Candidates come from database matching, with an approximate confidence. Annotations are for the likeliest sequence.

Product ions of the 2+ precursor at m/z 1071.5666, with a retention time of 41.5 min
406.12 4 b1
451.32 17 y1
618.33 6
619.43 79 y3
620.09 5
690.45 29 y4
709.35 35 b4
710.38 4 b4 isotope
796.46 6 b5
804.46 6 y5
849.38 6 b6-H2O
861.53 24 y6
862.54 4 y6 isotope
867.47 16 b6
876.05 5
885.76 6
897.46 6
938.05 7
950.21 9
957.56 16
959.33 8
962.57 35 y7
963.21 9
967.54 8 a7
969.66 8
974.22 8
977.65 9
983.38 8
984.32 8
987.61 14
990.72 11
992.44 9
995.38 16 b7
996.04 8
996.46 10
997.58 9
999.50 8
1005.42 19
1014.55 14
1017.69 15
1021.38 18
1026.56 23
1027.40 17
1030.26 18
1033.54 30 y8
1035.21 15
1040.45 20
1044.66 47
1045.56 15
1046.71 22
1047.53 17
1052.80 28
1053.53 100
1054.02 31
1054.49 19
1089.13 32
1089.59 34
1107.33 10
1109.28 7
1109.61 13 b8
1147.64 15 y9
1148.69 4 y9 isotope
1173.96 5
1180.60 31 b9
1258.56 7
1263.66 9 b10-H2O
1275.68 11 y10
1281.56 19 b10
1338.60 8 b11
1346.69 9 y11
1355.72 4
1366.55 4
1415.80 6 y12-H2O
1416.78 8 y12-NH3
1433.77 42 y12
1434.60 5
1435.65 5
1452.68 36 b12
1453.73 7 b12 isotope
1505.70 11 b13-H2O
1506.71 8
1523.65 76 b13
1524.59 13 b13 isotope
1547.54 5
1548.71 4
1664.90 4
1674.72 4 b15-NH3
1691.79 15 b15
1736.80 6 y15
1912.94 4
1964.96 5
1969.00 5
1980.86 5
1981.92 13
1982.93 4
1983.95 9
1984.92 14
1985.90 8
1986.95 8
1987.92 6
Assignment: (+304.21)-TSTDSAQNATGNAPAK(+304.21)
Match probability: 0.99
Alternatives: n/a
PTMs: a TMTpro tag on the N-terminus and a TMTpro tag on K16 | Formula: C76[13C]14H150N22[15N]4O33 | Calculated mass: 2141.1210 Da | Bond coverage: 12 of 15 | Protein match: NADPH-dependent F420 reductase (KY5_2261c, A0A291Q6D1) | Species: Streptomyces formicae | Measured neutral mass: 2141.119 Da | Order taken from the database: S2-D4, P14-A15

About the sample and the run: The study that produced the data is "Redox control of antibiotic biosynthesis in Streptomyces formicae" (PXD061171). Sample source (organism): Streptomyces formicae. Recorded for this sample: material: whole-cell biomass; medium: SFM agar; time: 5 days growth. Protein cleavage by trypsin. MS2 spectra: CID, acquired on Orbitrap Eclipse. Fragments were measured at unit resolution, so match them within 0.5 m/z.